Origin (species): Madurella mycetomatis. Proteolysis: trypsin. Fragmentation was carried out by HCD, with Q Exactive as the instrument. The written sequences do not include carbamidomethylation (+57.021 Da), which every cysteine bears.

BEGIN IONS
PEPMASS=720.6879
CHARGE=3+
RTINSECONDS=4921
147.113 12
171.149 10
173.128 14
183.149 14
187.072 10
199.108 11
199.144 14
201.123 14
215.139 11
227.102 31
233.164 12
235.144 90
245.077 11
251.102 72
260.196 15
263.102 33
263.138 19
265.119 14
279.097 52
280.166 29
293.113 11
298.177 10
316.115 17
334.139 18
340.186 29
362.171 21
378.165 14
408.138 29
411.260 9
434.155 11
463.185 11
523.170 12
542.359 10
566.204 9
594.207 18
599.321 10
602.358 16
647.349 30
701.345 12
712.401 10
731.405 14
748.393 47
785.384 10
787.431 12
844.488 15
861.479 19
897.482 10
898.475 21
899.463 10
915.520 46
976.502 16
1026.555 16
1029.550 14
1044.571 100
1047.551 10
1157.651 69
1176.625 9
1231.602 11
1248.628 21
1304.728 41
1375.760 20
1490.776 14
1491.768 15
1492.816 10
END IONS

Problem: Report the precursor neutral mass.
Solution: 2159.042 Da, calculated as (m/z − 1.00728) × 3.

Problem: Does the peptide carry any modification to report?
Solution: No modifications to list.

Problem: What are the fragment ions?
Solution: 1044.571 -> y9; 235.144 -> a2; 1157.651 -> y10; 915.520 -> y8; 1304.728 -> y11; 408.138 -> int(DYE); 1375.760 -> y12; 263.138 -> b2; 334.139 -> int(DAF); 316.115 -> int(EDA); 602.358 -> y5; 1026.555 -> y9-H2O; 260.196 -> y2; 1491.768 -> y13 iso1; 844.488 -> y7; 1490.776 -> y13; 731.405 -> y6; 378.165 -> b3; 523.170 -> int(DYED); 147.113 -> y1; 463.185 -> int(EDAF)

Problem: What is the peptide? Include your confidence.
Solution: VYDYEDAFIEALERGEIK (99%)

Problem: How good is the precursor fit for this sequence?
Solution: Since the calculated m/z is 720.6880, the error works out to -0.2 ppm.